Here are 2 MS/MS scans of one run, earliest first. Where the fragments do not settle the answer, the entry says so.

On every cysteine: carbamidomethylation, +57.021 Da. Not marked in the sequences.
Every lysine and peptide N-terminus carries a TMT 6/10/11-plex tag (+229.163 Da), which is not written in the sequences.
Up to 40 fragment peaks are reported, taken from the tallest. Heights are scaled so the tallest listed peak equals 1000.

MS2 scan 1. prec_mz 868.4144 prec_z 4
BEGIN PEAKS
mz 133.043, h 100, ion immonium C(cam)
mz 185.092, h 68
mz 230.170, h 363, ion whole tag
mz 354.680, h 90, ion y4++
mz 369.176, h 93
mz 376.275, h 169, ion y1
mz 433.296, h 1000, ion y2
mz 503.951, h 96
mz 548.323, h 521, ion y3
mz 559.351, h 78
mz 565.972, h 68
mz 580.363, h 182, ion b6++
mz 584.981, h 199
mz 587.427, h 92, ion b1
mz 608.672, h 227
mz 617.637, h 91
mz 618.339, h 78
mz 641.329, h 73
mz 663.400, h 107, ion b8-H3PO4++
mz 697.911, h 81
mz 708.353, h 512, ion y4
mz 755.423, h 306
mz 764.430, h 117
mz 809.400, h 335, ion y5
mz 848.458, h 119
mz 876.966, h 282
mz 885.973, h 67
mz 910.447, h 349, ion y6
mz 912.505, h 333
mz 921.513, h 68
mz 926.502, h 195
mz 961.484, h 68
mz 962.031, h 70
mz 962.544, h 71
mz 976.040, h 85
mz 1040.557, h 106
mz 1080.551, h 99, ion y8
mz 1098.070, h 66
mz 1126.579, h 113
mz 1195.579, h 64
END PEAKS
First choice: KLSSERPS[+79.9663]S[+79.9663]DGEGVVENGITTCN[+0.9840]GK picked at isotope +1
Probability correct: 0.80
Close rivals: another sequence or form (confidence 0.20)

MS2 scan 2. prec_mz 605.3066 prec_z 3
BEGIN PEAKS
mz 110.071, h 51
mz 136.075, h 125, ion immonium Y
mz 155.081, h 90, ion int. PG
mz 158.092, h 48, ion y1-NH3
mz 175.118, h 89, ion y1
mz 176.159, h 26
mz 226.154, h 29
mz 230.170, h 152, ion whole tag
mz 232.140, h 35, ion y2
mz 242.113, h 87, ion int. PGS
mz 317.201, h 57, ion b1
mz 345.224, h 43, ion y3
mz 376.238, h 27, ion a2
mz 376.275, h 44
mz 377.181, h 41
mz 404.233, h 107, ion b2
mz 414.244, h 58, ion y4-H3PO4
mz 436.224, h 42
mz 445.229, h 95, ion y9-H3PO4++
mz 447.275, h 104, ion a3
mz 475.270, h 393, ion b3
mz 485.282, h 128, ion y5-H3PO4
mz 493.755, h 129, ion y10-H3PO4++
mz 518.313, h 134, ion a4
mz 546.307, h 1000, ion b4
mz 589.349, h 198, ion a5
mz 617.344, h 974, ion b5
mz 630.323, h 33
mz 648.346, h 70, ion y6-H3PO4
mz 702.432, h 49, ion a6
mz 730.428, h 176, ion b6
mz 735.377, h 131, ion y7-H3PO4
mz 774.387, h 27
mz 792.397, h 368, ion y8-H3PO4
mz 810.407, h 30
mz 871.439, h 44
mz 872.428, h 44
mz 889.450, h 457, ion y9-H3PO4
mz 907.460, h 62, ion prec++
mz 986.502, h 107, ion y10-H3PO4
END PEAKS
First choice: SSAAALPPGSYAS[+79.9663]LGR
Probability correct: 0.70
Close rivals: another sequence or form (confidence 0.30)

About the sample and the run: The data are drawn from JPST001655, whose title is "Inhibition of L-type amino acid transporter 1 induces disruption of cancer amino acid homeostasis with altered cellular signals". Taxonomy: Homo sapiens. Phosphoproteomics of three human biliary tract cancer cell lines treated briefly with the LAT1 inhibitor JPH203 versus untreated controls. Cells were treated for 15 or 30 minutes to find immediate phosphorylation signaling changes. Recorded for this sample: material: biliary tract cancer cells; strain: KKU-100; time: 30 min; extract: Fe(III)-IMAC phosphopeptide enrichment. Digestion of the proteins employed trypsin. MS/MS acquired on Q Exactive.